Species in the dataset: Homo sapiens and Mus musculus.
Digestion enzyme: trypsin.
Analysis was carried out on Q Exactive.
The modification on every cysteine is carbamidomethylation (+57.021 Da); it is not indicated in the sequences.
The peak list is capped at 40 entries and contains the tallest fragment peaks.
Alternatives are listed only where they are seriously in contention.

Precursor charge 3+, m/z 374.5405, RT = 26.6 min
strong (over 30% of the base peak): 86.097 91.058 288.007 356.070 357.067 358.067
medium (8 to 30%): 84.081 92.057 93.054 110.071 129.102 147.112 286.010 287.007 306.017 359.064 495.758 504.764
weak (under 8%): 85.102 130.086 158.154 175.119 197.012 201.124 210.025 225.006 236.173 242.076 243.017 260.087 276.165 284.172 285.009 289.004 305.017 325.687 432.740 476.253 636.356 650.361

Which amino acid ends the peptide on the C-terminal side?
Lysine, symbol K.

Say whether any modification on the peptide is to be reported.
No.

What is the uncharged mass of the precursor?
Take the m/z, subtract 1.00728, multiply what remains by 3, and you get 1120.600 Da.

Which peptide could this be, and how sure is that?
LGSDISKHHK - secure

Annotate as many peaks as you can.
86.097 -> imm L/I | 504.764 -> y9^2 | 129.102 -> y1-18 | 84.081 -> imm K-17 | 110.071 -> imm H | 147.112 -> y1 | 495.758 -> y9-18^2 | 636.356 -> y5 | 284.172 -> y2 | 476.253 -> y8^2 | 260.087 -> int GSD | 130.086 -> y1-17 | 242.076 -> int GSD-18 | 432.740 -> y7^2

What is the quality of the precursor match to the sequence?
The m/z calculates to 374.5402, so the error is +0.7 ppm.

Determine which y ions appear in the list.
y1, y2, y5, y7, y8 and y9.

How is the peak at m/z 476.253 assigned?
At m/z 476.253: y8^2, corresponding to the last 8 residues (SDISKHHK), charge 2+.

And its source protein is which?
Helicase MOV-10 (MOV10, Q9HCE1, Homo sapiens), residues 95 to 104.